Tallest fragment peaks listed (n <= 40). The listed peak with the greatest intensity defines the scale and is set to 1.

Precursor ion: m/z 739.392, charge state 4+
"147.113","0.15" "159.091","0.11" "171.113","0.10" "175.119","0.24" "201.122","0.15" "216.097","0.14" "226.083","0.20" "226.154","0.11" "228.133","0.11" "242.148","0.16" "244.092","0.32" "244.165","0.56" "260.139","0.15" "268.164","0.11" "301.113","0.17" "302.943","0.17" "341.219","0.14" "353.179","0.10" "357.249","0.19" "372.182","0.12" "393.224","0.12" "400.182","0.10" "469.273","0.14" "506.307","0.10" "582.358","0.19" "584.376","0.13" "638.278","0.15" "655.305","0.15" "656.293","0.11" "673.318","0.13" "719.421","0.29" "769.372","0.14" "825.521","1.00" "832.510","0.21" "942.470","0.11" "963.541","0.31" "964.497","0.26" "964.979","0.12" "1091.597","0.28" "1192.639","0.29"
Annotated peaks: 147.113 y1 +K | 244.165 y2 +P | 357.249 y3 +L | 584.376 y5 +QV | 825.521 y8 +GAI | 244.092 b2 +NE | 301.113 b3 +G | 400.182 b4 +V | 673.318 b7 +SSV | 226.154 y2-H2O | 226.083 b2-H2O | 655.305 b7-H2O | 656.293 b7-NH3 | 769.372 b8-NH3 | 216.097 a2 | 171.113 int(LG) | 228.133 int(NI) | 242.148 int(QL) | 341.219 int(IQV)
Leading candidate: NEGVSSVLLGASSAEQLMENIGAIQVLPK (strong)
Modified residues: none; Chemical formula: C127H216N34O44S; Measured neutral mass: 2953.539 Da; Order taken from the database: N1-E2, S5-V7, L8-I21, G22-I24, Q25-V26

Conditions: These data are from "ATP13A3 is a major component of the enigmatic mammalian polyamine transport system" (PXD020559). The sample comes from Cricetulus griseus. The sample: strain: CHO cells; material: cells; extract: membrane fraction. The digestion used trypsin. Spectra from Q Exactive HF. Fragment m/z values are singly charged equivalents where a charge could be assigned, and as recorded otherwise.